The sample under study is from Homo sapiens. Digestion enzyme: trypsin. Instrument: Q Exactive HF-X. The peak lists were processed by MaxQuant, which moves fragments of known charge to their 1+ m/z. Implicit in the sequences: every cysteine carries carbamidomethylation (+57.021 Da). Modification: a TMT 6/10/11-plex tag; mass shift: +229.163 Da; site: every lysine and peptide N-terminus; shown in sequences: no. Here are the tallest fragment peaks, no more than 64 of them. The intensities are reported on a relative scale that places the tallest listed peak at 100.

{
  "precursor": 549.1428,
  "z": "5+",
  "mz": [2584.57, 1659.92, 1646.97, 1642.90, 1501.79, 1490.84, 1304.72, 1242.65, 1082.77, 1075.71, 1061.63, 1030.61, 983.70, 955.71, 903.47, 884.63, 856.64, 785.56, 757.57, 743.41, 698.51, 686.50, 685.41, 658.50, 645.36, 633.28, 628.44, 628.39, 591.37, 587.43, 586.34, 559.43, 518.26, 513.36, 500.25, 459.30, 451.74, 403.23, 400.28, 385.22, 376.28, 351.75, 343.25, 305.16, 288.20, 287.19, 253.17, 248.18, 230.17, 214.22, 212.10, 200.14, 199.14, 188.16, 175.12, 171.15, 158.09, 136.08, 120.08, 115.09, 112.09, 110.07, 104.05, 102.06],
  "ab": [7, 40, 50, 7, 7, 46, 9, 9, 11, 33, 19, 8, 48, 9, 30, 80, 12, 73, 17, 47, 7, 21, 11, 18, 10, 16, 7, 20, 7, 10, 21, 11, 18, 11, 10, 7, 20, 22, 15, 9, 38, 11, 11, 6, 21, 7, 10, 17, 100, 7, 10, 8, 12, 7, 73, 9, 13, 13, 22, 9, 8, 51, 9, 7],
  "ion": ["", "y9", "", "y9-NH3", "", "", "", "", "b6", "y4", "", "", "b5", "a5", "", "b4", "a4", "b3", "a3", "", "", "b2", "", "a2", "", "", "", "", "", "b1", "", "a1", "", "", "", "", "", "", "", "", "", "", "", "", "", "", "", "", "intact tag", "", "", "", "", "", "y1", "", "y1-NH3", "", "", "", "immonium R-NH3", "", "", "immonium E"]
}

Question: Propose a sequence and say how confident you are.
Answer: KVVVVVPNEEDWKKR
Chance of being right: 99%
Also possible: none found

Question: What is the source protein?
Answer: Heterogeneous nuclear ribonucleoprotein U-like protein 2 (HNRNPUL2, Q1KMD3), residues 558 to 572.